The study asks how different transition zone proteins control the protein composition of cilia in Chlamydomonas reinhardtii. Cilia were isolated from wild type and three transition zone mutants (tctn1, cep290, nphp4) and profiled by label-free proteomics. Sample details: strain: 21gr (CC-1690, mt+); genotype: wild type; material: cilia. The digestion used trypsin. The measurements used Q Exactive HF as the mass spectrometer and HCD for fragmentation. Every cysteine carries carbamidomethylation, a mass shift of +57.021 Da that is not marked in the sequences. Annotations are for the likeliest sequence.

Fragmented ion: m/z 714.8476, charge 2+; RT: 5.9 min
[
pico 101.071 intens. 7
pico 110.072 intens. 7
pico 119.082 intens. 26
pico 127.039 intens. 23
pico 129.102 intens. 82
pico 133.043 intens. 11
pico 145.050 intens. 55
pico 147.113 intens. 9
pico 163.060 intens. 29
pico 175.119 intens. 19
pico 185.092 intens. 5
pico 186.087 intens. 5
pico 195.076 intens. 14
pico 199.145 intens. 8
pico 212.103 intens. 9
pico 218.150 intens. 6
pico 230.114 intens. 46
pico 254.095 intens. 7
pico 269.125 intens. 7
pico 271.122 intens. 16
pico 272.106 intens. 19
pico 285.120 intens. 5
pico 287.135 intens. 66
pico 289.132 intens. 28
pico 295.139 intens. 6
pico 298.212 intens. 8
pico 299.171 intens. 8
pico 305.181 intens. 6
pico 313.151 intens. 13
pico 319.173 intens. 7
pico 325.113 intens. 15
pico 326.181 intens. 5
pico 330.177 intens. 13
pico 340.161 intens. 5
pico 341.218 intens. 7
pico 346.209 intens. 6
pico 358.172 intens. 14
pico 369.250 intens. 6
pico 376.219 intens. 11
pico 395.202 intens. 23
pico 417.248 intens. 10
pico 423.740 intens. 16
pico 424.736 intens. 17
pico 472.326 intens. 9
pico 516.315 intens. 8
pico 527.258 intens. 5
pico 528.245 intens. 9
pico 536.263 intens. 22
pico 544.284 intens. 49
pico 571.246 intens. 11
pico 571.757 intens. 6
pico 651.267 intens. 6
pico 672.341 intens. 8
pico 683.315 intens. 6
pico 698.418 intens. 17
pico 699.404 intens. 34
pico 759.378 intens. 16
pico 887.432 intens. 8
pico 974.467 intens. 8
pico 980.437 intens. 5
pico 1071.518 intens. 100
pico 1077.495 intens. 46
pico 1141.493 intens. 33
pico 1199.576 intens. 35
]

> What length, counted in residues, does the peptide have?
Peptide length = 15 residues.

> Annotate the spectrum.
175.12 (y(1)+) | 319.17 (y(3)+) | 544.28 (y(6)+) | 672.34 (y(7)+) | 759.38 (y(8)+) | 887.43 (y(9)+) | 974.47 (y(10)+) | 1071.52 (y(11)+) | 536.26 (y(11)++) | 1199.58 (y(13)+) | 230.11 (b(2)+) | 287.14 (b(3)+) | 358.17 (b(4)+) | 527.26 (y(6)-NH3+) | 212.10 (b(2)-H2O+) | 269.13 (b(3)-H2O+) | 340.16 (b(4)-H2O+) | 330.18 (a(4)+) | 186.09 (internal-GAG) | 295.14 (internal-PSQ-H2O) | 313.15 (internal-PSQ) | 528.25 (internal-PSQSQ) | 101.07 (Imm-Q)

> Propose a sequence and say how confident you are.
1. TQGAPSQSQPGAGSR - 0.99

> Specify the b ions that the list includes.
b2, b3 and b4.

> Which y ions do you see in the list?
y1, y3, y6, y7, y8, y9, y10, y11 and y13.

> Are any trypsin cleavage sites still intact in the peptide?
Zero missed sites.